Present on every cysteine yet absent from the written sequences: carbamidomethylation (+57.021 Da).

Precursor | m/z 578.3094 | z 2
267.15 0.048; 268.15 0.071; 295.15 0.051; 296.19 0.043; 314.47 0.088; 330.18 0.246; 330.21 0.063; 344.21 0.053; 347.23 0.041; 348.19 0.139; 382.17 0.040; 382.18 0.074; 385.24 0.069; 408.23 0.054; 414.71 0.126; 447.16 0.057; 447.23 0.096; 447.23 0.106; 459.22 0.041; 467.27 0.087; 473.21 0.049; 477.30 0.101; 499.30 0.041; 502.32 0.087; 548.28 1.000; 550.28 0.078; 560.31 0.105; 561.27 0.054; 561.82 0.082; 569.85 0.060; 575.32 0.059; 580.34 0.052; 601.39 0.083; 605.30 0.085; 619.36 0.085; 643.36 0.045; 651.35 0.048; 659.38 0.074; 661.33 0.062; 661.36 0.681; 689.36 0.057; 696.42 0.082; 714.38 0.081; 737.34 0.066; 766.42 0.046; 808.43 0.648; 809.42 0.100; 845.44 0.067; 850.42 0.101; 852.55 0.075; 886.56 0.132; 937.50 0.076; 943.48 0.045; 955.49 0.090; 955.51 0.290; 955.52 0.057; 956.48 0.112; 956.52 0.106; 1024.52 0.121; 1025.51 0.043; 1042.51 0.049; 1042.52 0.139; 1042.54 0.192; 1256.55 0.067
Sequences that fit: {"LSFFLTNASR": 0.99}
Modifications: none | Bonds covered: 6 of 9 | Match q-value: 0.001 | Protein: Uncharacterized protein (NEF87_003837, A0ABY6HVK3) | Protein's organism: Candidatus Lokiarchaeum | Neutral mass: 1154.604 Da | Stretches of unproven order: N7-R10
Ion assignments: 330.18 (b3-H2O), 348.19 (b3), 408.23 (FFL internal), 447.23 (y4), 548.28 (y5), 643.36 (y6-H2O), 661.36 (y6), 808.43 (y7), 937.50 (y8-H2O), 955.51 (y8), 1024.52 (y9-H2O), 1025.51 (y9-NH3), 1042.54 (y9)

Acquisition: Taxonomy: Candidatus Lokiarchaeum ossiferum. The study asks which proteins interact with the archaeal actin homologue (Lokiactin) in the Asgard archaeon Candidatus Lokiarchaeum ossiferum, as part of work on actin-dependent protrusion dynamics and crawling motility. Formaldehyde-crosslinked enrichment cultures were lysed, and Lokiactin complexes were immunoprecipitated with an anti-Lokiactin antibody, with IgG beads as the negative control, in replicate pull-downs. Recorded for this sample: material: formaldehyde-crosslinked cell lysate; treatment: IgG beads (control); extract: immunoprecipitation, on-bead digest. Digested with trypsin. Instrument of acquisition: timsTOF HT.